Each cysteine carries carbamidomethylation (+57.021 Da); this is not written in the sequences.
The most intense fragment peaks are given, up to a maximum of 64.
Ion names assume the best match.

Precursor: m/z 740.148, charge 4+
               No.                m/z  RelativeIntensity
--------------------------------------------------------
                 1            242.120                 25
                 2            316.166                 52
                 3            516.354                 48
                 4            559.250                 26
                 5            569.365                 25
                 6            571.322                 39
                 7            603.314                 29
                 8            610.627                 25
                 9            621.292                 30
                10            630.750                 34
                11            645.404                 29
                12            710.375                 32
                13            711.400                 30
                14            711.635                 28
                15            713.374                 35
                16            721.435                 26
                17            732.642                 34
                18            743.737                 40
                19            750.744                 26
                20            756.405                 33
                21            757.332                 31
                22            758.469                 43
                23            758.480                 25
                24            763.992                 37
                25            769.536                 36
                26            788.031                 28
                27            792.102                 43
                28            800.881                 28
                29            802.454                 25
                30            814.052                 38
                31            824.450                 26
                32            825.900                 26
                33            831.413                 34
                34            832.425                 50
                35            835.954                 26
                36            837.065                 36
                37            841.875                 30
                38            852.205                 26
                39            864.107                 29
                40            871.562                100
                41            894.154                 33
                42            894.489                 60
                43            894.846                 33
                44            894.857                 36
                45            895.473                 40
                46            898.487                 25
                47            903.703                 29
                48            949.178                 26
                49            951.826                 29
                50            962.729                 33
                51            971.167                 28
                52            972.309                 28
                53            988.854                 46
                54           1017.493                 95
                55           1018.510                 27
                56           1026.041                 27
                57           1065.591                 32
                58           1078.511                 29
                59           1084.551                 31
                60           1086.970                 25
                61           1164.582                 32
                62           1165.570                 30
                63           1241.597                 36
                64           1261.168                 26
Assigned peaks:
- 516.354: y4
- 645.404: y5
- 758.480: y6
- 871.562: y7
- 1065.591: y18^2
- 756.405: y19^3
- 894.154: y23^3
- 711.635: y24^4
- 800.881: b14-NH3^2
- 894.489: y23^3+i
Likeliest peptide: NYTIQAHPAETEYVIDQIILEQIKK
Posterior probability: 90%
Formula: C134H213N33O42 | Intensity explained: 19% | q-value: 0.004 | Organism: Candidatus Lokiarchaeum | Neutral mass: 2956.563 Da | Stretches of unproven order: T3-A6, P8-I18, Q22-K25

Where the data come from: organism=Candidatus Lokiarchaeum ossiferum. Experimental condition: material: formaldehyde-crosslinked cell lysate; treatment: IgG beads (control); extract: immunoprecipitation, on-bead digest. For digestion, trypsin was used. Instrument of acquisition: timsTOF HT.